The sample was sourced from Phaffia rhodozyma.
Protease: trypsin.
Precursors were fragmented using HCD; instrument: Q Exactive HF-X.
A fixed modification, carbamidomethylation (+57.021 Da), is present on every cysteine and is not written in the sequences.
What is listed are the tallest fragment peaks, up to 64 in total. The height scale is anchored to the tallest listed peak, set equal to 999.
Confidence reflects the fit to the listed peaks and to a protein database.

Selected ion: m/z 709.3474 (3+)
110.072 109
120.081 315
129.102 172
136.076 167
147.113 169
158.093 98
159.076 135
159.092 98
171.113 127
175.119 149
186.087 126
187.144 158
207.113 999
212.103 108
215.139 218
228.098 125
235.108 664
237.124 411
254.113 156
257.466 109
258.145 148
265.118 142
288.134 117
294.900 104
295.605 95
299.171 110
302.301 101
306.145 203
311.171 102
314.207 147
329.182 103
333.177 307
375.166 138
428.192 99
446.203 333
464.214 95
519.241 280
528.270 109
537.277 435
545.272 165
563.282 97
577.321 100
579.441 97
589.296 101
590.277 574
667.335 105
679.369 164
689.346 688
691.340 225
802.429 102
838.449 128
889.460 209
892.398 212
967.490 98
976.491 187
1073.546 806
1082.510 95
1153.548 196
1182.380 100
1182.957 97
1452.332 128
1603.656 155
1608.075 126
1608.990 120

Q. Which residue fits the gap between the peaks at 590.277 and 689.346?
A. That is a gap of 99.069, so it matches valine (V) (residue mass 99.068).

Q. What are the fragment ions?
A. 207.113 -> a2, 1073.546 -> y11, 689.346 -> y7, 235.108 -> b2, 590.277 -> y6, 537.277 -> y11^2, 446.203 -> b5-18, 120.081 -> Imm-F, 333.177 -> y3, 519.241 -> y5, 889.460 -> y9, 306.145 -> b3, 976.491 -> y10, 129.102 -> y1-18, 147.113 -> y1, 545.272 -> b6-18, 258.145 -> y2-18, 375.166 -> b4-18, 159.076 -> internal AS, 171.113 -> internal AV, 288.134 -> b3-18, 528.270 -> y11-18^2, 329.182 -> internal ASAV, 802.429 -> y8, 563.282 -> b6, 464.214 -> b5

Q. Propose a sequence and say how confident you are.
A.
#1 SFASAVASSGSTPSSIVAADGEK (99%)

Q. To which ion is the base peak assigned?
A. The peak at m/z 207.113 comes from a2, that is, the first 2 residues (SF), charge 1+, minus CO.